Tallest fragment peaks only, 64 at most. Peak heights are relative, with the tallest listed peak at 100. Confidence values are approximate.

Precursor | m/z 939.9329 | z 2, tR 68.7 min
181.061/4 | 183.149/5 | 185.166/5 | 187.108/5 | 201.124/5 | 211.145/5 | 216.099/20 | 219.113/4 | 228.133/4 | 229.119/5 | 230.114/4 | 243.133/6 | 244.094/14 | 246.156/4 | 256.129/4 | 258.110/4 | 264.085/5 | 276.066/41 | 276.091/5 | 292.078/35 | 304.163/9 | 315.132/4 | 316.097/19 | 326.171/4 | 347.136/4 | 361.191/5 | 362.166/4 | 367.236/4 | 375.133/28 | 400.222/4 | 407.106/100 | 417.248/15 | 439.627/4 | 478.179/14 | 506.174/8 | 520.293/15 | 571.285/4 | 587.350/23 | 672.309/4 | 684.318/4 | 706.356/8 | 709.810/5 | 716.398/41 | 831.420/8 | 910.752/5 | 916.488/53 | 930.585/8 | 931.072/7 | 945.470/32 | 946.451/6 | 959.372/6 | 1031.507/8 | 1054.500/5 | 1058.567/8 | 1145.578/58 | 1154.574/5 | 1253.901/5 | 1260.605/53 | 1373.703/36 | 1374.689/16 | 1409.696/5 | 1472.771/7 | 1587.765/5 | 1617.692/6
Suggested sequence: MC(+57.02)DVLDSINDEAVIER
Conf.: confident
Alternative assignments: nothing close
Precursor error: +0.7 ppm
Explained intensity: 64%
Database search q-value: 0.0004
Order not fixed by the main ion series: M1-C2, A12-V13, E15-R16
What each peak is: y2 (304.163), y3 (417.248), y5 (587.350), y6 (716.398), y7 (831.420), y8 (945.470), y9 (1058.567), y10 (1145.578), y11 (1260.605), y12 (1373.703), y13 (1472.771), y14 (1587.765), b2 (292.078), b3 (407.106), b4 (506.174), y3-NH3 (400.222), a2 (264.085), a4 (478.179), internal SI (201.124), internal IN (228.133), internal LD (229.119), internal IE (243.133), internal C(+57.02)D (276.066), internal C(+57.02)DV (375.133)

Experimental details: Conditions of this sample: organism: Escherichia coli prey with Bdellovibrio bacteriovorus predator; strain: B. bacteriovorus HD100 Δbd0875 on E. coli S17-1; material: empty bdelloplasts enriched by Percoll gradient; genotype: predator deletion of bd0875 (MIDAS adhesin). Proteolytic enzyme: trypsin. Spectra were recorded on Q Exactive using HCD fragmentation.